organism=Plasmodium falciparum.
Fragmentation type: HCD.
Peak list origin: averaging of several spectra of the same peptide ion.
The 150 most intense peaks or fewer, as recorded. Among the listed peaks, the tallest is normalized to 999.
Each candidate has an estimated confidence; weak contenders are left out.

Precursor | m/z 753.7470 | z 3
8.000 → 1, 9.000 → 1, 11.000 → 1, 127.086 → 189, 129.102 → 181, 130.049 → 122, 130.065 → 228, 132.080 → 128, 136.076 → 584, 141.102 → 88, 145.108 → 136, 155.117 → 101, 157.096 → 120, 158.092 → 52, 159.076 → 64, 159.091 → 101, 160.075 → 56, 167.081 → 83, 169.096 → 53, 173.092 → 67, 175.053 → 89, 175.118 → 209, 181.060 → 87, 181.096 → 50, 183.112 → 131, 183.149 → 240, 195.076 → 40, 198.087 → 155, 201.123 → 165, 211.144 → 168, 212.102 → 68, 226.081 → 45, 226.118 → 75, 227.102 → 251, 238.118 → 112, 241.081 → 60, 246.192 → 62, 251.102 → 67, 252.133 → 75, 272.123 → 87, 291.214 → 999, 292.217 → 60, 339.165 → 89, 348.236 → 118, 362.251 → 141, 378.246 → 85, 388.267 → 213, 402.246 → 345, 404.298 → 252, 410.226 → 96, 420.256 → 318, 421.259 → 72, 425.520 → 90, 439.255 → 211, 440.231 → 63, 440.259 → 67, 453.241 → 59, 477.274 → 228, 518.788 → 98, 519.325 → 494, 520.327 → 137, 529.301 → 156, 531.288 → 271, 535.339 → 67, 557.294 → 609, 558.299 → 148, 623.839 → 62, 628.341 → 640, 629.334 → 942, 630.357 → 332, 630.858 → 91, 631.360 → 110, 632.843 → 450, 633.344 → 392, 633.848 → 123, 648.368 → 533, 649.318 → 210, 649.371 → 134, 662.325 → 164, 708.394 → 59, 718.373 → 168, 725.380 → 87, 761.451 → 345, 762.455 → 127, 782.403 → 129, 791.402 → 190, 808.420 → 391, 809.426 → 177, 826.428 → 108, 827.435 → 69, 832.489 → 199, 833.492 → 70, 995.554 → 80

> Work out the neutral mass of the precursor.
Neutral mass: 2258.219 Da; formula: (m/z − 1.00728) × 3.

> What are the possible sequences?
(+144.10)-QHFPATPLLDYALEVEK(+144.10) (99%)

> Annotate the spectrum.
136.08 [Imm-Y] | 141.10 [int(PA-CO)] | 145.11 [tag ion] | 169.10 [int(PA)] | 173.09 [int(AT)] | 183.15 [int(PL-CO)] | 211.14 [int(PL)] | 291.21 [y1] | 292.22 [y1 isotope] | 402.25 [y2-H2O] | 410.23 [b2] | 420.26 [y2] | 421.26 [y2 isotope] | 439.26 [int(PLLD)] | 440.26 [int(PLLD) isotope] | 453.24 [b7-H2O 2+] | 518.79 [b8 2+] | 519.33 [y3] | 520.33 [y3 isotope] | 529.30 [a3] | 557.29 [b3] | 558.30 [b3 isotope] | 623.84 [b10-H2O 2+] | 630.36 [y4-H2O] | 631.36 [y4-H2O isotope] | 632.84 [b10 2+] | 633.34 [b10 2+ isotope] | 633.85 [b10 2+ 2nd isotope] | 648.37 [y4] | 649.37 [y4 isotope] | 708.39 [y11-H2O 2+] | 725.38 [b5] | 761.45 [y5] | 762.46 [y5 isotope] | 808.42 [b6-H2O] | 809.43 [b6-H2O isotope] | 826.43 [b6] | 827.44 [b6 isotope] | 832.49 [y6] | 833.49 [y6 isotope] | 995.55 [y7]